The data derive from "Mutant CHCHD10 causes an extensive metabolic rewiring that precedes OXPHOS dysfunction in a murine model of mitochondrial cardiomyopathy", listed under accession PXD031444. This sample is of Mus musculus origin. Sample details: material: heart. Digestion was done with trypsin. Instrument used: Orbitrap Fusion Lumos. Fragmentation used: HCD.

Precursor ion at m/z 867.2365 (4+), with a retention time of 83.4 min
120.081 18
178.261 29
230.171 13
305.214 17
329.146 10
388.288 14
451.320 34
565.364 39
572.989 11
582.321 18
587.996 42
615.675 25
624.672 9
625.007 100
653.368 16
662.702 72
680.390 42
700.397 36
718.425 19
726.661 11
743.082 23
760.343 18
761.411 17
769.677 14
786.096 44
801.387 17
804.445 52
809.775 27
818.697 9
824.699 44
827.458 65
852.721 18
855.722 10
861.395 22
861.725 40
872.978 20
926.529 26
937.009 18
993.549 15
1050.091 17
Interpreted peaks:
m/z 120.081: F immonium
m/z 305.214: tag ion
m/z 329.146: internal QEA
m/z 451.320: y1
m/z 565.364: y2
m/z 582.321: b10+++
m/z 625.007: b11+++
m/z 662.702: b12+++
m/z 680.390: y3
m/z 700.397: b13+++
m/z 718.425: b7++
m/z 743.082: b14+++
m/z 761.411: b4
m/z 786.096: b15+++
m/z 804.445: b9++
m/z 809.775: b16+++
m/z 827.458: y4
m/z 872.978: b10++
m/z 926.529: y5
m/z 937.009: b11++
m/z 993.549: b12++
m/z 1050.091: b13++
ID: [+304.2071]-NNIDK[+304.2071]LEGDHQLIQEALVFDNK[+304.2071] (0.99)
Modified residues: a TMTpro tag on the N-terminus, a TMTpro tag on K5 and a TMTpro tag on K22
Elemental formula: C135[13C]21H252N34[15N]6O47
Theoretical neutral mass: 3464.9085 Da
Intensity explained: 67%
Bond coverage: 15 of 21
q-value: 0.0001
Protein: Alpha-actinin-2 (Actn2, Q9JI91)
Residues: 690-711
Observed mass: 3464.917 Da